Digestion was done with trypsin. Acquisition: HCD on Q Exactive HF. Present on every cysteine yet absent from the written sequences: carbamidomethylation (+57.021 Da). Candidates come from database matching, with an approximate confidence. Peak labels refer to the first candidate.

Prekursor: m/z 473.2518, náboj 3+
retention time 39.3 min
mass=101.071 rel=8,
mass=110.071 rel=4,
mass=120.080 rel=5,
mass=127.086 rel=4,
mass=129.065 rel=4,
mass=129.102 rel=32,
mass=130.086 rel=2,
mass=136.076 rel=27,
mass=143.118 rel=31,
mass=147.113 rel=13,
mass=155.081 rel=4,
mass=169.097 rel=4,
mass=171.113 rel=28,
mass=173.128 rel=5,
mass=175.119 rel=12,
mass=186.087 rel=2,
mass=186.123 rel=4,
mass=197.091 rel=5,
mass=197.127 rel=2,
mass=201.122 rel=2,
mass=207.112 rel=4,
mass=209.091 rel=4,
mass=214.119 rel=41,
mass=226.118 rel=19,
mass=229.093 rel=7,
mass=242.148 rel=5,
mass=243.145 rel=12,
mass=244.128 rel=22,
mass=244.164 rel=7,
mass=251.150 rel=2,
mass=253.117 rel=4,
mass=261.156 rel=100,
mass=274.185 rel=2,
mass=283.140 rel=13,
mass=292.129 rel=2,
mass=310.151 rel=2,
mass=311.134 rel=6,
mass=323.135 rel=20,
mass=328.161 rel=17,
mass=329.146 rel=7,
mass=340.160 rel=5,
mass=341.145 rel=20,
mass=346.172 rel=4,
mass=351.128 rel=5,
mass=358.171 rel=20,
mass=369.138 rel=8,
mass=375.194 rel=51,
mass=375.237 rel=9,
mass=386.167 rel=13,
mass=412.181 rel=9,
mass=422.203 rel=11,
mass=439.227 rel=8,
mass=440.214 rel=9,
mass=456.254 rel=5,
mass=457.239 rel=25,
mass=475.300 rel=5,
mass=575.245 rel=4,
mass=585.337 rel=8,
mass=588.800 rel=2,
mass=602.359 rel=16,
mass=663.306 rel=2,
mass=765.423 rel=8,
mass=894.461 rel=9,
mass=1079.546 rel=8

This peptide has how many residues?
Length: 13 residues.

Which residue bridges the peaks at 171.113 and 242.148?
The gap equals 71.035 and corresponds to alanine (A), which has a residue mass of 71.037.

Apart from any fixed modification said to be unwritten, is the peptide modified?
No, none to report.

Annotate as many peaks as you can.
175.119 -> y1 +R, 274.185 -> y2 +V, 375.237 -> y3 +T, 602.359 -> y5 +QV, 765.423 -> y6 +Y, 894.461 -> y7 +E, 1079.546 -> y9 +GQ, 588.800 -> y10^2 +P, 171.113 -> b2 +GL, 242.148 -> b3 +A, 585.337 -> y5-NH3, 439.227 -> y7-NH3^2, 143.118 -> a2, 226.118 -> int. APG, 283.140 -> int. PGQ, 412.181 -> int. PGQE, 575.245 -> int. PGQEY, 101.071 -> imm Q, 136.076 -> imm Y

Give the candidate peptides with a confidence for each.
1. GLAPGQEYQVTVR, 0.99

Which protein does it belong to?
Tenascin-X (TNXB, P22105), residues 809 to 821.

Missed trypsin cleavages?
No, none.

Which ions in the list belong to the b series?
b2 and b3.

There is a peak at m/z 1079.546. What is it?
Peak at m/z 1079.546, assigned y9: the last 9 residues (GQEYQVTVR), charge 1+.